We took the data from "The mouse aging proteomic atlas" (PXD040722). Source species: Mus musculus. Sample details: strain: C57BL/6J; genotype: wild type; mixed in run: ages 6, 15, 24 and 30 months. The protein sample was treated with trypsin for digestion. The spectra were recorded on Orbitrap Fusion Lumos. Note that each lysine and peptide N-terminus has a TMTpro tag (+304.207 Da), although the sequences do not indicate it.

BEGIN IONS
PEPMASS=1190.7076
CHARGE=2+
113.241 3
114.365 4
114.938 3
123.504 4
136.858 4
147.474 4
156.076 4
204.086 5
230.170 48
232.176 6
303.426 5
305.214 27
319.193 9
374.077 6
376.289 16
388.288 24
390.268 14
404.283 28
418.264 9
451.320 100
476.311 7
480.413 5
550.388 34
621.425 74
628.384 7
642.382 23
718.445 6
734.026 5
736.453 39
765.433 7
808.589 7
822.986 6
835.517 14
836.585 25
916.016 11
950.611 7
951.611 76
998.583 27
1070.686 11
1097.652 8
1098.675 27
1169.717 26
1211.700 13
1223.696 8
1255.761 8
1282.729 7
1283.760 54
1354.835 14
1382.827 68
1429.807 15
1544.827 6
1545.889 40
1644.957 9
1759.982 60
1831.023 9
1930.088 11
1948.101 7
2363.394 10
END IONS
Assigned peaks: 451.320 [y1 +K], 550.388 [y2 +V], 621.425 [y3 +A], 736.453 [y4 +D], 835.517 [y5 +V], 998.583 [y6 +Y], 1097.652 [y7 +V], 1211.700 [y8 +N], 1282.729 [y9 +A], 1429.807 [y10 +F], 1544.827 [y11 +D], 404.283 [b1 +V], 836.585 [b2 +K], 951.611 [b3 +D], 1098.675 [b4 +F], 1169.717 [b5 +A], 1283.760 [b6 +N], 642.382 [b6(2+)], 1382.827 [b7 +V], 1545.889 [b8 +Y], 1644.957 [b9 +V], 822.986 [b9(2+)], 1759.982 [b10 +D], 1831.023 [b11 +A], 916.016 [b11(2+)], 1930.088 [b12 +V], 718.445 [y4-H2O], 376.289 [a1], 808.589 [a2], 1070.686 [a4], 1255.761 [a6], 1354.835 [a7], 305.214 [intact tag]
Putative peptide: VKDFANVYVDAVK
Assignment confidence: 99%
Calculated monoisotopic mass: 2379.3984 Da | Mass error: +1.0 ppm | Bond coverage: 12 of 12 | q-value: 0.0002 | Protein: Apolipoprotein A-I (Apoa1, Q00623) | Measured neutral mass: 2379.401 Da | Stretches of unproven order: none